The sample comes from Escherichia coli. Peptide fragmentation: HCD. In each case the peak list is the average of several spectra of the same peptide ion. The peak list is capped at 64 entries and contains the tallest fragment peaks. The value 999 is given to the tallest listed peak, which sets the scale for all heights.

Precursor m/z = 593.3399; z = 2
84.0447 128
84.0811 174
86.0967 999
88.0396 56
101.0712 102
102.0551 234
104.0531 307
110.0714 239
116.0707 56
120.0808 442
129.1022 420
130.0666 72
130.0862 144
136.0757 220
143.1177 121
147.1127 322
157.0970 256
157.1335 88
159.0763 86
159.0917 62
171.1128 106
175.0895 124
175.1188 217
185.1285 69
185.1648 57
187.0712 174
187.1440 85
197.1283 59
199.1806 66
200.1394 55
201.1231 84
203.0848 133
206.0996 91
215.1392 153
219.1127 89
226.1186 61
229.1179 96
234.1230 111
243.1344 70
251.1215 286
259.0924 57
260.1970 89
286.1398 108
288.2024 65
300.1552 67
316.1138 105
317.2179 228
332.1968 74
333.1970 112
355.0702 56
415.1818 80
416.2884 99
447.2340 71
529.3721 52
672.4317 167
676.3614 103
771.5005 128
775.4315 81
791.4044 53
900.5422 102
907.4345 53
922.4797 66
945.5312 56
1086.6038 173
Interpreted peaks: y1 = 147.1127 | y2 = 260.1970 | y3 = 317.2179 | y4 = 416.2884 | y5 = 529.3721 | y6 = 672.4317 | y7 = 771.5005 | y8 = 900.5422 | y10 = 1086.6038 | b2 = 157.0970 | b3 = 286.1398 | b4 = 415.1818 | y1-NH3 = 130.0862 | a2 = 129.1022 | GEE internal = 316.1138 | imm E-H2O = 84.0447 | imm K-NH3 = 84.0811 | imm L/I = 86.0967 | imm E = 102.0551
Proposed sequence: VGEEVE(+14.02)IVGIK
Reliability: 99%
Calculated monoisotopic mass: 1184.6653 Da
Cleavages seen: 10 of 10
Order not fixed by the main ion series: none